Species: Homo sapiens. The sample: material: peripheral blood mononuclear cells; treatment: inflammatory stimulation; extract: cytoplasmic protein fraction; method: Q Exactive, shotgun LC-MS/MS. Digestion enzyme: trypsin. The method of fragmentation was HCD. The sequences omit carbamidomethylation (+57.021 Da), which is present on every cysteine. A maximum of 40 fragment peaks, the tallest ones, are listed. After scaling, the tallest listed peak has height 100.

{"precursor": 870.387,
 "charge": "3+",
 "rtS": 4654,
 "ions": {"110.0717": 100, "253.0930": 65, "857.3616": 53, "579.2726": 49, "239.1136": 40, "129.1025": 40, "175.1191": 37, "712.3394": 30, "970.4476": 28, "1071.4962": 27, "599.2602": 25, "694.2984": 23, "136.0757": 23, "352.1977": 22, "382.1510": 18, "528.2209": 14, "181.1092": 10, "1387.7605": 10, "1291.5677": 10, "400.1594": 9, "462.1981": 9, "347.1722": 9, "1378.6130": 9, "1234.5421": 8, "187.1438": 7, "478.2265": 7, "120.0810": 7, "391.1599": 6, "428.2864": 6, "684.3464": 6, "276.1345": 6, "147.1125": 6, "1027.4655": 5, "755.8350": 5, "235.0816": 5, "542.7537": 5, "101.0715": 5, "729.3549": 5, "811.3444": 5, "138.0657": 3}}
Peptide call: HDFQALKEDM(ox)SGYTIYDTSTDR [0.99]
Mods: oxidation on M10
Matched intensity: 78%
Cleavages seen: 15 of 21
Protein: Interferon-stimulated gene 20 kDa protein (ISG20, Q96AZ6)
Position in protein: 93-114
Species: Homo sapiens
Observed mass: 2608.139 Da
Residues the ladder does not order: H1-D2, K7-D9, G12-Y13, S19-D21
Fragment annotation: 101.0715 -> immonium Q; 110.0717 -> immonium H; 120.0810 -> immonium F; 136.0757 -> immonium Y; 175.1191 -> y1; 235.0816 -> b2-H2O; 253.0930 -> b2; 276.1345 -> int(FQ); 347.1722 -> int(FQA); 382.1510 -> b3-H2O; 391.1599 -> int(DFQ); 400.1594 -> b3; 462.1981 -> int(DFQA); 478.2265 -> y4; 528.2209 -> b4; 542.7537 -> b9++; 579.2726 -> y5; 599.2602 -> b5; 684.3464 -> a6; 694.2984 -> y6; 712.3394 -> b6; 811.3444 -> b14-H2O++; 857.3616 -> y7; 970.4476 -> y8; 1071.4962 -> y9; 1291.5677 -> y11; 1378.6130 -> y12